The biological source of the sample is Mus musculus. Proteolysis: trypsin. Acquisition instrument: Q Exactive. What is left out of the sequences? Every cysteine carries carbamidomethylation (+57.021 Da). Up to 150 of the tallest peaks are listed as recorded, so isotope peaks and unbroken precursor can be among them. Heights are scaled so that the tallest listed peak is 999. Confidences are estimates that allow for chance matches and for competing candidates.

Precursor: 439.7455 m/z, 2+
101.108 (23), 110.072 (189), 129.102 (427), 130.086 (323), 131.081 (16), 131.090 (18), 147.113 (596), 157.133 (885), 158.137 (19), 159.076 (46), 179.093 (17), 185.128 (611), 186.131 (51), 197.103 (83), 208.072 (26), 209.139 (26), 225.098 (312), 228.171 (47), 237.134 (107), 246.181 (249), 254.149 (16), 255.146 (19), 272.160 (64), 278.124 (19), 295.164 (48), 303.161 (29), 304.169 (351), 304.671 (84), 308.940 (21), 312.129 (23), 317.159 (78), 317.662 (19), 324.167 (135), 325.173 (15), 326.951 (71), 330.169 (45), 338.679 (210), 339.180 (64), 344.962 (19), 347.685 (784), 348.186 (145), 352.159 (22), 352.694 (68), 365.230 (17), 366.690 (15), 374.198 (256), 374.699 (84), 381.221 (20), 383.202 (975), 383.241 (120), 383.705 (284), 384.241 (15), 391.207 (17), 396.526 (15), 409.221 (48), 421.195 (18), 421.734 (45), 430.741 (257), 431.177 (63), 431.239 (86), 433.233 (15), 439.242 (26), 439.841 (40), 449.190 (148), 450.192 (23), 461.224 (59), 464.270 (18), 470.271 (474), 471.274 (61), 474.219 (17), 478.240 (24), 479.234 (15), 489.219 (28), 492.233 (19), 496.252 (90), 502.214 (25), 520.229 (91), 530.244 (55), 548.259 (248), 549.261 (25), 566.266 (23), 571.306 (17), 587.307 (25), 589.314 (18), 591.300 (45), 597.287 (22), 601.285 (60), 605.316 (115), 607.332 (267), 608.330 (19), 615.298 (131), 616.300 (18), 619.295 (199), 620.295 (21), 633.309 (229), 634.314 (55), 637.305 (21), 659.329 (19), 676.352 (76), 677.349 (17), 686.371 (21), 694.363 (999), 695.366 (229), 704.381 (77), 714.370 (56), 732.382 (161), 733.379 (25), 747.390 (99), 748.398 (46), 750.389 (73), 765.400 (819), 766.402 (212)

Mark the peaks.
- Imm-K, 101.108
- Imm-H, 110.072
- y1-H2O, 129.102
- y1-NH3, 130.086
- internal AS-CO, 131.081
- y1-NH3 iso1, 131.090
- y1, 147.113
- a2, 157.133
- a2 iso1, 158.137
- internal AS, 159.076
- b2, 185.128
- b2 iso1, 186.131
- internal SH-CO, 197.103
- internal HV-CO, 209.139
- internal SH, 225.098
- y2-H2O, 228.171
- internal HV, 237.134
- y2, 246.181
- b3-H2O, 254.149
- b3, 272.160
- y5-H2O^2+, 295.164
- y5^2+, 304.169
- y5^2+ iso1, 304.671
- internal SHS, 312.129
- b6^2+, 317.159
- b6^2+ iso1, 317.662
- internal SHV, 324.167
- internal SHV iso1, 325.173
- y6-H2O^2+, 338.679
- y6-H2O^2+ iso1, 339.180
- y6^2+, 347.685
- y6^2+ iso1, 348.186
- y3-H2O, 365.230
- b7^2+, 366.690
- y7-H2O^2+, 374.198
- y7-H2O^2+ iso1, 374.699
- a4, 381.221
- y7^2+, 383.202
- y3, 383.241
- y7^2+ iso1, 383.705
- y3 iso1, 384.241
- b4-H2O, 391.207
- b4, 409.221
- p-H2O^2+, 430.741
- p-H2O^2+ iso1, 431.239
- internal SHSH, 449.190
- internal SHSH iso1, 450.192
- internal HSHV, 461.224
- y4, 470.271
- y4 iso1, 471.274
- b5-H2O, 478.240
- b5, 496.252
- y5-H2O, 589.314
- a6, 605.316
- y5, 607.332
- y5 iso1, 608.330
- b6-H2O, 615.298
- b6-H2O iso1, 616.300
- b6, 633.309
- b6 iso1, 634.314
- y6-H2O, 676.352
- y6-H2O iso1, 677.349
- y6, 694.363
- y6 iso1, 695.366
- a7, 704.381
- b7-H2O, 714.370
- b7, 732.382
- b7 iso1, 733.379
- y7-H2O, 747.390
- y7-H2O iso1, 748.398
- y7, 765.400
- y7 iso1, 766.402

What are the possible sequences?
IASHSHVK
Estimated confidence: confident, 99%

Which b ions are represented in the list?
b2, b3, b4, b5, b6 and b7.

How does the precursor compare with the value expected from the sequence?
The expected m/z is 439.7458, making the error -0.6 ppm.

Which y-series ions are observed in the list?
y1, y2, y3, y4, y5, y6 and y7.